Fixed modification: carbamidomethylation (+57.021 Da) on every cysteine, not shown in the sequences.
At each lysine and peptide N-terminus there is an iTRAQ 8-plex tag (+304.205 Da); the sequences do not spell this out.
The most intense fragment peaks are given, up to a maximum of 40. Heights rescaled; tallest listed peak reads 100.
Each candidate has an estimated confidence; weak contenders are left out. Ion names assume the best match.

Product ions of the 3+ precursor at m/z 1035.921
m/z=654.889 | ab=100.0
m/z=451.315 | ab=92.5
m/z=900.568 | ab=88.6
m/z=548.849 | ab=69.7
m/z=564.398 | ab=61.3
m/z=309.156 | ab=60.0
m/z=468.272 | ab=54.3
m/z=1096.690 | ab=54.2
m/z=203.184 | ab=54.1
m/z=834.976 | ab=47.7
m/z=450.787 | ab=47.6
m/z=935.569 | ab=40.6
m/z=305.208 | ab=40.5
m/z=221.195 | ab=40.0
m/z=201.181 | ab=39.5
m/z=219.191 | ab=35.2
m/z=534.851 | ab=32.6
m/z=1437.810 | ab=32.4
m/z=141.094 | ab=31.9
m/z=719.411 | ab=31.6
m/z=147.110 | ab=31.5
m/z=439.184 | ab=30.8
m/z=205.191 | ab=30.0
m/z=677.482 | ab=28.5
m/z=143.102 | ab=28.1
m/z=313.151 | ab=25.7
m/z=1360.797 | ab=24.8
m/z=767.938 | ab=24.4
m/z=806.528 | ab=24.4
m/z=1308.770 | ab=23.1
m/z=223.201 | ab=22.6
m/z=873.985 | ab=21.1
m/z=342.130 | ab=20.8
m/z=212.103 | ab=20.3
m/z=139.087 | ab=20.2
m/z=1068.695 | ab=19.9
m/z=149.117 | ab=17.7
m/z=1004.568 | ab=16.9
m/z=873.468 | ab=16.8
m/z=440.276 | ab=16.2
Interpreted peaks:
451.315  y1
564.398  y2
677.482  y3
806.528  y4
935.569  y5
1360.797  y9
834.976  y12(2+)
468.272  b1
900.568  b2
450.787  b2(2+)
1096.690  b4
548.849  b4(2+)
1308.770  b6
654.889  b6(2+)
1437.810  b7
719.411  b7(2+)
767.938  b8(2+)
440.276  a1
1068.695  a4
212.103  internal-PN
309.156  internal-PPN
313.151  internal-NPT
342.130  internal-PDE
Sequence: YKPVPDEPPNPTNIEEILK, probability 99%
Calculated monoisotopic mass: 3104.7526 Da; Share of listed intensity explained: 66%; Backbone bonds with an ion: 12 of 18; Protein match: Tropomodulin 4 (TMOD4, A0A286ZL64); Position in protein: 170-188; Precursor neutral mass: 3104.741 Da; Stretches of unproven order: P3-V4, P5-D6, P9-N10, P11-I14

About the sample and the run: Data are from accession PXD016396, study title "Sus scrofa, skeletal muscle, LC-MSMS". In terms of species, the sample is from Sus scrofa domesticus. Conditions of this sample: run type: fraction series; strain: Duroc x Landrace x Large White crossbred; material: longissimus dorsi skeletal muscle; multiplexed diets: control (1.31% lysine), lysine deficiency (0.83% lysine), lysine rescue, pooled reference; fraction: 12. The proteins underwent trypsin digestion. Recorded with HCD fragmentation (instrument: Orbitrap Fusion).